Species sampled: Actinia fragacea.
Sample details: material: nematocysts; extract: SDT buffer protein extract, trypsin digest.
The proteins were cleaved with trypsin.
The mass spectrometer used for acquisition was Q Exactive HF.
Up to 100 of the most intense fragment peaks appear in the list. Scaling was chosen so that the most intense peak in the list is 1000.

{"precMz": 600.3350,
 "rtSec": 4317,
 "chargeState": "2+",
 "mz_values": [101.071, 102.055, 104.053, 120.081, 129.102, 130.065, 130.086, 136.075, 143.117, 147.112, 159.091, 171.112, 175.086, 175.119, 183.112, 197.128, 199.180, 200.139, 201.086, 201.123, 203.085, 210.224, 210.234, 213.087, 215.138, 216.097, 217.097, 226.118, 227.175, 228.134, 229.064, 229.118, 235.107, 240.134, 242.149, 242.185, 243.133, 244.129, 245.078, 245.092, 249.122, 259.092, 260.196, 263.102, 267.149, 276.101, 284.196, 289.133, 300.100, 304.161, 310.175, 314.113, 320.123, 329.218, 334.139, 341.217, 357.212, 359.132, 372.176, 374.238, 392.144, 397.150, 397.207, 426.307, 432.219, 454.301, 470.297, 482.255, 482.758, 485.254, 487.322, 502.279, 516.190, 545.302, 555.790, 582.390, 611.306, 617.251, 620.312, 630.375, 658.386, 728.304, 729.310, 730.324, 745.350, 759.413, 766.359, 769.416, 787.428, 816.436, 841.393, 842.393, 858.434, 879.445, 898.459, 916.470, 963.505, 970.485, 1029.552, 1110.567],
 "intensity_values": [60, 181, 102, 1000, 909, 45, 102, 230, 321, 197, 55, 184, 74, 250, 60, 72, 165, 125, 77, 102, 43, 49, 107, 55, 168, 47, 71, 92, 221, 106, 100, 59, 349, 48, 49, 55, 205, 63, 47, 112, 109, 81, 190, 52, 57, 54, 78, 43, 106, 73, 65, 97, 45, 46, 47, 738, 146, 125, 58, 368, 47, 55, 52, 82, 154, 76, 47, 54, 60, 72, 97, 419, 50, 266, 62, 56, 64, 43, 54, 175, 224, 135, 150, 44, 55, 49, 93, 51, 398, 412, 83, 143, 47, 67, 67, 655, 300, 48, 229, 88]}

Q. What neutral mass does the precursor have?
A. In daltons, 1198.655, from (m/z − 1.00728) × 2.

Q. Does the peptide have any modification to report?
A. Modifications to report: none.

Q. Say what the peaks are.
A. y1 at 175.119; y2 at 304.161; y3 at 432.219; y4 at 545.302; y5 at 658.386; y6 at 787.428; y7 at 916.470; y8 at 1029.552; b2 at 171.112; b3 at 284.196; y6-H2O at 769.416; y7-H2O at 898.459; a2 at 143.117; internal IEE at 372.176; immonium Q at 101.071; immonium E at 102.055

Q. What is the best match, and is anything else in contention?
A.
1) GIIEEILQER	very high